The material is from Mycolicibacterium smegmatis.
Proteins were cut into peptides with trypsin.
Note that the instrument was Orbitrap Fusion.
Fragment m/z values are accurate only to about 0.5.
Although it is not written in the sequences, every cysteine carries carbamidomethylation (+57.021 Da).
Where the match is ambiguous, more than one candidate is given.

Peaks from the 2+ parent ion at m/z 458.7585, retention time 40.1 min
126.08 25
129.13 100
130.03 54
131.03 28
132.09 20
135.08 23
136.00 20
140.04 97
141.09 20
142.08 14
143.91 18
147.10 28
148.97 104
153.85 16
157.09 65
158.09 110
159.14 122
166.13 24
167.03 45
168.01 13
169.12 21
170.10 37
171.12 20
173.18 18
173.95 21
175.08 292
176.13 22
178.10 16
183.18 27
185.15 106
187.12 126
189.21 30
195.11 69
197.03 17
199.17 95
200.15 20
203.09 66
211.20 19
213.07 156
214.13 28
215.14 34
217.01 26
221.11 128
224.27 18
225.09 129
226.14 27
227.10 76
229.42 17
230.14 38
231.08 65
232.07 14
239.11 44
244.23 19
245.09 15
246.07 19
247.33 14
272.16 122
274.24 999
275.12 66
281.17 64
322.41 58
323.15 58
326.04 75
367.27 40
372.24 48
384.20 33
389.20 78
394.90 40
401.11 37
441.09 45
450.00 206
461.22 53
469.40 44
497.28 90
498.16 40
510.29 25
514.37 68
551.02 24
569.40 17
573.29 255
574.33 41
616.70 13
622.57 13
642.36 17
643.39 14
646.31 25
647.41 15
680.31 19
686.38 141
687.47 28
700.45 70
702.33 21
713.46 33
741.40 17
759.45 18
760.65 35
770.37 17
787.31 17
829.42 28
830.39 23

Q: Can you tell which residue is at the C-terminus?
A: Arginine, R.

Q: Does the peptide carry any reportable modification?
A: None to report.

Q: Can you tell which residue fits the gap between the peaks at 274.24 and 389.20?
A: The interval measures 114.96 and matches aspartate (D), residue mass 115.03.

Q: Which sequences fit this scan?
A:
* ETLIADVR | firm

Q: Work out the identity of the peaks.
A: 157.09 y1-H2O, 158.09 y1-NH3, 175.08 y1, 203.09 a2, 213.07 b2-H2O, 231.08 b2, 274.24 y2, 389.20 y3, 450.00 precursor-H2O++, 510.29 b5-H2O, 573.29 y5, 574.33 y5 iso1, 686.38 y6, 687.47 y6 iso1

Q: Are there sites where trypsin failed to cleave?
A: The peptide contains none.

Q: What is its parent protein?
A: glycogen phosphorylase (MSMEG_4915, A0R1Y2), residues 474 to 481.

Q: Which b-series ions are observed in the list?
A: b2.